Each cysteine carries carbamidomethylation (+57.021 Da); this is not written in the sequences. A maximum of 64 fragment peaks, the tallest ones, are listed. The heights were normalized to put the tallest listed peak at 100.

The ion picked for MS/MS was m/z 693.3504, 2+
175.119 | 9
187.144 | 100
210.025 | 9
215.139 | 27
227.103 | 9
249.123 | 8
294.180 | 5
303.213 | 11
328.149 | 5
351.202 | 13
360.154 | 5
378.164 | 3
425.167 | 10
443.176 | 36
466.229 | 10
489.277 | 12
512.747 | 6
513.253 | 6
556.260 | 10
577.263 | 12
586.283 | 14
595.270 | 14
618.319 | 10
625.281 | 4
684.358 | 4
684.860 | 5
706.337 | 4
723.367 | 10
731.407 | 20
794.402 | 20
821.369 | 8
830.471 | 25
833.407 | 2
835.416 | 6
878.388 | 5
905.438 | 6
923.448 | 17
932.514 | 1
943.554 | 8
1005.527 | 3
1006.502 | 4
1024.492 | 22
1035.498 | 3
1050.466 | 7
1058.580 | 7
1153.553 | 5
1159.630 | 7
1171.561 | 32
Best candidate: TIFTEAKEDGFK - 99%
Mods: none
Molecular formula: C63H96N14O21
Monoisotopic mass: 1384.6874 Da
Share of listed intensity explained: 59%
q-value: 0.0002
Observed mass: 1384.686 Da
Cleavage: one end was not made by the enzyme
Ion assignments: a2 = 187.144, y10 = 1171.561, b2 = 215.139, y9 = 1024.492, y7 = 794.402, y8 = 923.448, y5 = 595.270, y10++ = 586.283, y3 = 351.202, y5-H2O = 577.263, y4 = 466.229, y6 = 723.367, int(FT) = 249.123, y9++ iso1 = 513.253, y9++ = 512.747, y8-H2O = 905.438, int(FTE-H2O) = 360.154, y10-H2O = 1153.553, y2 = 294.180, y6-NH3 = 706.337, int(FTE) = 378.164, b9 = 1035.498

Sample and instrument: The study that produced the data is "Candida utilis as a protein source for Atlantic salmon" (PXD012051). Taxon: Salmo salar. Plasma diluted to 40 µg protein, in-solution trypsin digestion, ZipTip C18 cleanup; nanoLC on 50 cm Acclaim PepMap C18 coupled to Q Exactive, DDA top-10 HCD, label-free MS1 quantification with MaxQuant. Sample conditions: material: blood plasma. The proteins were cleaved with trypsin. Measured on Q Exactive.